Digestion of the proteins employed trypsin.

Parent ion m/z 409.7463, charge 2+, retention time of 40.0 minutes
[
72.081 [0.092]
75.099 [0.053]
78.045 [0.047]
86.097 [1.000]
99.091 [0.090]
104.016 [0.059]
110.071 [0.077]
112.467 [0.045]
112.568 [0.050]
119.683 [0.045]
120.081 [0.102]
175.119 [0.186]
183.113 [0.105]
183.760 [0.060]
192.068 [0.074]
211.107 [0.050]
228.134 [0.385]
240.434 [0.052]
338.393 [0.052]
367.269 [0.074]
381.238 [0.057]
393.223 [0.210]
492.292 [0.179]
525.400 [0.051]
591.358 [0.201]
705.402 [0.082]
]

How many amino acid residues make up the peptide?
Length: 7 residues.

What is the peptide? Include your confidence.
- INVVAFR, 99%

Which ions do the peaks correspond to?
72.081: immonium V, 86.097: immonium L/I, 120.081: immonium F, 175.119: y1, 211.107: b2-NH3, 228.134: b2, 393.223: y3, 492.292: y4, 591.358: y5, 705.402: y6